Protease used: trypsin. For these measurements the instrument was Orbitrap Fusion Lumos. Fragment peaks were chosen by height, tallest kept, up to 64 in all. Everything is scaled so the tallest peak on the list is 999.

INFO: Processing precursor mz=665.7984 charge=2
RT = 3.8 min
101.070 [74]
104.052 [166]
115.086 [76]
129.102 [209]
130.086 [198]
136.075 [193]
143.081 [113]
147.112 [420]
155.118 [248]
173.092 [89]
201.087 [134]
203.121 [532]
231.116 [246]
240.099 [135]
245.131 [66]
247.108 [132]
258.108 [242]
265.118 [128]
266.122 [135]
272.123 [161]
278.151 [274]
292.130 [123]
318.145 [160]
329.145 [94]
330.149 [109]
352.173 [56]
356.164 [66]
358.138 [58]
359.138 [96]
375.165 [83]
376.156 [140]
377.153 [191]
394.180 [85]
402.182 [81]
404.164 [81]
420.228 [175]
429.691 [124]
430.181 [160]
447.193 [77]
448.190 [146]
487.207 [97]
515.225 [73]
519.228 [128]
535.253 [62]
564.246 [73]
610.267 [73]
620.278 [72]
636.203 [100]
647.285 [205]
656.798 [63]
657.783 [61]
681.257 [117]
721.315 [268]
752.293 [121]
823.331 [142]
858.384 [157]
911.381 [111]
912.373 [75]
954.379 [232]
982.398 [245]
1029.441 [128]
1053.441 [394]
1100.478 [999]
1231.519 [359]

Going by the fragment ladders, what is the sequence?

Converting the precursor at m/z 665.7984 (2+) to neutral mass gives 1329.582 Da.

Reading from the C-terminal end, the y series starts at water plus a proton (19.018):
y1 147.112: +128.094 = K
y2 278.151: +131.039 = M
y4 420.228: +142.077 = a gap consistent with A + A
y5 535.253: +115.025 = D
y ion 721.315: +186.062 = tentatively W, or A + D, or E + G, order unknown
y ion 858.384: +137.069 = H
y ion 1029.441: +171.057 = tentatively G + N, order unknown
y ion 1100.478: +71.037 = A
y ion 1231.519: +131.041 = M
How far from the last y ion to MH+? 99.07 = V

b ions read from the N-terminal end; the starting point is a proton (1.007):
b2 231.116: +230.109 = tentatively E + T, or M + V, order unknown
b ion 610.267: +379.151 = a gap of unknown composition
b ion 982.398: +372.131 = a gap of unknown composition
b ion 1053.441: +71.043 = A
Final b -> MH+ less water: 259.14 = tentatively K + M, order unknown

Given the precursor mass, the b ion at 982.398 and the y ion at 420.228 break bonds that are 71.03 apart: A

Reading, N- to C-terminus: VMA<171.057>H<186.062>DAAMK (unresolved stretches are given as masses).

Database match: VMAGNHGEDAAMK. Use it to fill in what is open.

171.057 = GN (calculated 171.064)
186.062 = GE (calculated 186.064)
Whole peptide: calculated 1329.581 Da, measured 1329.582.

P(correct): 99%
Labelled peaks: [(147.112, "y1"), (278.151, "y2"), (420.228, "y4"), (535.253, "y5"), (721.315, "y7"), (858.384, "y8"), (429.691, "y8++"), (1029.441, "y10"), (515.225, "y10++"), (1100.478, "y11"), (1231.519, "y12"), (231.116, "b2"), (610.267, "b6"), (982.398, "b10"), (1053.441, "b11"), (129.102, "y1-H2O"), (130.086, "y1-NH3"), (203.121, "a2"), (656.798, "parent-H2O++"), (115.086, "internal-AA-CO"), (143.081, "internal-AA"), (258.108, "internal-DAA"), (104.052, "imm(M)")]